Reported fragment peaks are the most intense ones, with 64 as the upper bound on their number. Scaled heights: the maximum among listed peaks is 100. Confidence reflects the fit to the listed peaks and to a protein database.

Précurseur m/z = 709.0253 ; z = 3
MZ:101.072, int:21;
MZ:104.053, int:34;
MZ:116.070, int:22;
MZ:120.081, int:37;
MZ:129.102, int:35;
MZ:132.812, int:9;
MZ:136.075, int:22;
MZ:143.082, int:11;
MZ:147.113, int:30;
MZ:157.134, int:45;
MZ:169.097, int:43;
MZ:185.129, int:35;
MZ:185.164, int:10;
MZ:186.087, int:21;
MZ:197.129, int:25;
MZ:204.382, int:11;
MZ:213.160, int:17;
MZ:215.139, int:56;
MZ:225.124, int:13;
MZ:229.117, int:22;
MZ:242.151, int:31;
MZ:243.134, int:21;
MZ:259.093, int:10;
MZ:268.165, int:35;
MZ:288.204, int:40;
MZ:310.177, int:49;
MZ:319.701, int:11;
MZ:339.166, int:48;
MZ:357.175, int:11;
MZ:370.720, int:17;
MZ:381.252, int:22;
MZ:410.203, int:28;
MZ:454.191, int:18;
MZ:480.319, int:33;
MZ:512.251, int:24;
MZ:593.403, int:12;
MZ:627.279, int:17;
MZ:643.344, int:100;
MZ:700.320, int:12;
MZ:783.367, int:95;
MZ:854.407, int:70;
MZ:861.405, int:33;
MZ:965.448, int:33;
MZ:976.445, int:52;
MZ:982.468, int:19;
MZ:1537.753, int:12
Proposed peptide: EINALEFAAALQAGVDMAYK - 0.90
Calculated monoisotopic mass: 2124.0561 Da
Share of listed intensity explained: 59%
Backbone bonds with an ion: 9 of 19
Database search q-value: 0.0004
From protein: Protein YloV (yloV, O34751)
Species: Bacillus subtilis
Stretches of unproven order: E1-I2, A4-L11, G14-V15, M17-A18
What each peak is: y1 (147.113), y2 (310.177), y4 (512.251), y5 (627.279), y7 (783.367), y8 (854.407), y9 (982.468), b2 (243.134), b3 (357.175), y1-H2O (129.102), y9-NH3 (965.448), b2-H2O (225.124), b3-H2O (339.166), b4-H2O (410.203), a2 (215.139), int(AA) (143.082), int(AL-CO) (157.134), int(AL) (185.129), int(NA) (186.087), int(LQ) (242.151), imm Q (101.072), imm M (104.053), imm F (120.081), imm Y (136.075)

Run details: Species sampled: Bacillus subtilis subsp. subtilis str. 168. The sample: strain: 168. Enzyme used for proteolysis: trypsin. Acquisition instrument: Q Exactive.